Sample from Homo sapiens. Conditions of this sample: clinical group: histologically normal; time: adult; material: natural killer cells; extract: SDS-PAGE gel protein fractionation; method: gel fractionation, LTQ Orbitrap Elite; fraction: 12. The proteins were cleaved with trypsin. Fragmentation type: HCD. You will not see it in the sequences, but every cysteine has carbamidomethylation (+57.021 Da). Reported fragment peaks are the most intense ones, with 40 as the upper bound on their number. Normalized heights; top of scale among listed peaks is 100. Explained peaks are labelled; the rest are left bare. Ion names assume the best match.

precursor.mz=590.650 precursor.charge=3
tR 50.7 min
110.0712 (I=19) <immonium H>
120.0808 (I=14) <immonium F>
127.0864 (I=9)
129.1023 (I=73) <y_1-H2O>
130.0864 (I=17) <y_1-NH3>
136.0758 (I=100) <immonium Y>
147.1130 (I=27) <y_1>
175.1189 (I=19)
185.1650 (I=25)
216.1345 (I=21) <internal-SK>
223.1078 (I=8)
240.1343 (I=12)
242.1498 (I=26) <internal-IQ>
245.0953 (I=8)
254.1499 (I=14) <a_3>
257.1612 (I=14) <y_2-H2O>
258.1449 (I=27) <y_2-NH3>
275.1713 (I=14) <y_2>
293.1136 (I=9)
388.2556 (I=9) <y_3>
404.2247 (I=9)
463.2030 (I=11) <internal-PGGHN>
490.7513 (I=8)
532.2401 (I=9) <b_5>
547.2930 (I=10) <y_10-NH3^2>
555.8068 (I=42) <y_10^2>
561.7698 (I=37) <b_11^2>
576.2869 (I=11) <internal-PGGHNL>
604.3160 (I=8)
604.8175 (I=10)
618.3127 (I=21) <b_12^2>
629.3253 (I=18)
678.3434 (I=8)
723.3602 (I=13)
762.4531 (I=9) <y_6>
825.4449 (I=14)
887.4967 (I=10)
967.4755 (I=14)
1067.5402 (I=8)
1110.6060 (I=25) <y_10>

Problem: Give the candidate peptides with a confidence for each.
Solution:
#1 (pyro)-QGIYSKPGGHNLFIQK, 99%

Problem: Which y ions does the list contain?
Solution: y1, y2, y3, y6 and y10.

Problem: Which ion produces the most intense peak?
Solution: The ion at m/z 136.0758 is immonium Y, corresponding to the immonium ion of tyrosine.

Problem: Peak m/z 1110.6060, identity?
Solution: The ion y_10 accounts for m/z 1110.6060: the last 10 residues (PGGHNLFIQK), charge 1+.